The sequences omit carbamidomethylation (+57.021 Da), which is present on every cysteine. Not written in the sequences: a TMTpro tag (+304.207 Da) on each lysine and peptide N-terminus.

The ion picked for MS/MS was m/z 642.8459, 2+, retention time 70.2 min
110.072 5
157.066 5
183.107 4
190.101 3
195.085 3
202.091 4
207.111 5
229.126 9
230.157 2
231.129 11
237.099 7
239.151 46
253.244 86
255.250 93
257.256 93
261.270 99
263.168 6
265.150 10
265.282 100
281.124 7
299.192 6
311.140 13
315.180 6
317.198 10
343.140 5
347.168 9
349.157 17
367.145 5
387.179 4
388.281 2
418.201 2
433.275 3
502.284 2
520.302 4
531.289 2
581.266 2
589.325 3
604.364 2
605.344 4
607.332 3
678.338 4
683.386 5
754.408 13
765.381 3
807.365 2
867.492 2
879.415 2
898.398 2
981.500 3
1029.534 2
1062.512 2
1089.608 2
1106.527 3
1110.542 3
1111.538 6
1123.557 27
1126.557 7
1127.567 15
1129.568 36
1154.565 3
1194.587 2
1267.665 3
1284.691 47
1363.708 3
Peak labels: 418.201: y3 +NER; 531.289: y4 +L; 765.381: y6 +SF; 879.415: y7 +N; 520.302: b2 +TN; 607.332: b3 +S; 754.408: b4 +F; 867.492: b5 +L; 502.284: b2-H2O; 589.325: b3-H2O
Rank 1: TNSFLNER (confidence 90%)
PTMs: only the fixed ones | Molecular formula: C49[13C]7H90N14[15N]2O18 | Stretches of unproven order: N6-R8

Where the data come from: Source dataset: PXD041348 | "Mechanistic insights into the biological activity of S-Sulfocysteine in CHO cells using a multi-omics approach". Source species: Cricetulus griseus. Sample conditions: run type: fraction series; strain: CHO-K1 GS; material: cells; extract: tryptic peptides, high pH reversed-phase fraction; fraction: fraction 2. Peptides were produced with trypsin as the protease. Tandem mass spectra were obtained on timsTOF Pro.